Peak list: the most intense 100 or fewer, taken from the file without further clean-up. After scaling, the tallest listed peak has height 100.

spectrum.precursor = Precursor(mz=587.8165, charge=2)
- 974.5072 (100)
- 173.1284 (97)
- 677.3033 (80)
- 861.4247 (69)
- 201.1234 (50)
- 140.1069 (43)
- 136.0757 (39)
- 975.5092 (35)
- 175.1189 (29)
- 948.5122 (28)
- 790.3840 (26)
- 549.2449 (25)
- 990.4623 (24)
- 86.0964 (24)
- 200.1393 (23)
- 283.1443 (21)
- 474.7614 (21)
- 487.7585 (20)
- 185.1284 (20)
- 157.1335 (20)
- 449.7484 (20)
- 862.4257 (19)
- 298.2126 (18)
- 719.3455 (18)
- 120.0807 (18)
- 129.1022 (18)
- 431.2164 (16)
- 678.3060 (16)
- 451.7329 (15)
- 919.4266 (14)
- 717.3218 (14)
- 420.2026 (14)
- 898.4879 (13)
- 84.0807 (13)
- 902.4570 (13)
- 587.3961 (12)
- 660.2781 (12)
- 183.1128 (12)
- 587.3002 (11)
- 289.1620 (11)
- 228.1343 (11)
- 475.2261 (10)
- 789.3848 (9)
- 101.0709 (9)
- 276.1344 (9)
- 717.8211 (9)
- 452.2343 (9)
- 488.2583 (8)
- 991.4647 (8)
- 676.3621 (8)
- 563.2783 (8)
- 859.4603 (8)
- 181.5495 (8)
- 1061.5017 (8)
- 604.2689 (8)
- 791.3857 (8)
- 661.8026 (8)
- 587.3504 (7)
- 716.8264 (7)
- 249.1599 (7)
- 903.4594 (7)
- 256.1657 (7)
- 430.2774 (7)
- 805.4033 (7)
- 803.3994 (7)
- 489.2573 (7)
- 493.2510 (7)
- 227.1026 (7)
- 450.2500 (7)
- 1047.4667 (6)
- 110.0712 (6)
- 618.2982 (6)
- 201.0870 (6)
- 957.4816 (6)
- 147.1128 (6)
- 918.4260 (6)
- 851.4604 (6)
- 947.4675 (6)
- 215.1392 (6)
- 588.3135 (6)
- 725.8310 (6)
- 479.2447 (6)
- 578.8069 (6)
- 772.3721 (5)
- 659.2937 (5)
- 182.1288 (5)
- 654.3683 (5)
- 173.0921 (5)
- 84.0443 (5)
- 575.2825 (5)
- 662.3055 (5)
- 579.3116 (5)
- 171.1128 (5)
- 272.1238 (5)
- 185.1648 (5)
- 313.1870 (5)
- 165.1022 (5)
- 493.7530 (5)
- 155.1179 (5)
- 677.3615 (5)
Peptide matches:
#1 TVLK[Propionyl]QEMNR: 0.90
Modifications: propionylation on K4
Precursor error: +0.7 ppm
Explained intensity: 47%
Backbone bonds with an ion: 7 of 8
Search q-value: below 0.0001
Measured neutral mass: 1173.618 Da
Residues the ladder does not order: T1-V2
Explained peaks:
mz,ion
84.04,immonium E-H2O
86.10,immonium L/I
101.07,immonium Q
173.13,a2+
175.12,y1+
183.11,b2-H2O+
201.12,b2+
289.16,y2+
298.21,LK[Propionyl] internal
313.19,K[Propionyl]Q internal
420.20,y3+
431.22,y6++
479.24,y7-NH3++
487.76,y7++
488.26,y7++ 13C
549.24,y4+
578.81,precursor-H2O++
579.31,precursor-H2O++ 13C
659.29,y5-H2O+
660.28,y5-NH3+
677.30,y5+
678.31,y5+ 13C
861.42,y6+
862.43,y6+ 13C
957.48,y7-NH3+
974.51,y7+
975.51,y7+ 13C

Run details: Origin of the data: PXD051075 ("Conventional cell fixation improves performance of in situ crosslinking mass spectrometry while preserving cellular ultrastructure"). The study's record names Escherichia coli and Homo sapiens. Sample details: strain: A549; material: cells; treatment: no fixation; dose: 1 mM labeling reagent; time: 30 min labeling; medium: Ham's F-12K with 10% FBS. enzyme=trypsin. Instrument: Orbitrap Eclipse, HCD.